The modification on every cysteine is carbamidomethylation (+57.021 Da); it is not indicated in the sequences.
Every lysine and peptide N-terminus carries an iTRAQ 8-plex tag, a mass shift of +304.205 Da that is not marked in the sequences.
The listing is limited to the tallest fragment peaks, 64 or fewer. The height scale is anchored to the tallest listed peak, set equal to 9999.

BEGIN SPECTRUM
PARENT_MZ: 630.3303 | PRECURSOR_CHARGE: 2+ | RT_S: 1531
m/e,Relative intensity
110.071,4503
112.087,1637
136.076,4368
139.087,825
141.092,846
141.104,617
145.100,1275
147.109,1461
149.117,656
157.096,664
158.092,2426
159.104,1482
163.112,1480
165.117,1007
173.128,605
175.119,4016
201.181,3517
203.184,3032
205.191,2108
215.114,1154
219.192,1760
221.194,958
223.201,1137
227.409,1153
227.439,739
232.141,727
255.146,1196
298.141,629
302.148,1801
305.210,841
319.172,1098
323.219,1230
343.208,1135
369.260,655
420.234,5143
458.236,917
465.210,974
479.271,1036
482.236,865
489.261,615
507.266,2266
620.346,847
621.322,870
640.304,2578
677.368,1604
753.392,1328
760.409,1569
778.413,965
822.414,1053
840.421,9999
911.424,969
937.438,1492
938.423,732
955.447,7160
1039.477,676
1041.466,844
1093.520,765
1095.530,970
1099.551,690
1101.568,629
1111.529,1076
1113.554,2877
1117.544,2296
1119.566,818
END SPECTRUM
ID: DSLGTYSGR
Reliability: confident, 99%
PTMs: only the fixed ones; Molecular formula: C46[13C]7H86N15[15N]O19; Monoisotopic mass: 1258.6460 Da; Intensity explained: 46%; Bond coverage: 8 of 8; Neutral mass: 1258.646 Da; Residues whose order the peaks leave open: none
Marked peaks:
840.421,y8
420.234,b1
136.076,imm Y
175.119,y1
640.304,y6
158.092,y1-NH3
507.266,b2
302.148,y3-NH3
112.087,imm R-NH3
677.368,b4
760.409,b5-H2O
753.392,y7
215.114,y2-NH3
319.172,y3
822.414,y8-H2O
479.271,a2
465.210,y4-NH3
778.413,b5
621.322,parent-H2O^2
482.236,y4
620.346,b3
305.210,tag ion
232.141,y2
489.261,b2-H2O

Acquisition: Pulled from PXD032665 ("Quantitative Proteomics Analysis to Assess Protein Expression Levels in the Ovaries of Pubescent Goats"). Sample origin: Capra hircus. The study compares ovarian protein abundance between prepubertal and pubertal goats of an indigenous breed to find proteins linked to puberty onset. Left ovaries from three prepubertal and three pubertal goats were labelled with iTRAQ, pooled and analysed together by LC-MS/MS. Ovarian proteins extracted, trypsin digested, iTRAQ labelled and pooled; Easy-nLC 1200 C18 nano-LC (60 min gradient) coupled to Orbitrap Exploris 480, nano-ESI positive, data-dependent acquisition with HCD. Recorded for this sample: strain: Anhui white goat; material: ovary; itraq mix: prepubertal and pubertal ovaries. Digestion of the proteins employed trypsin.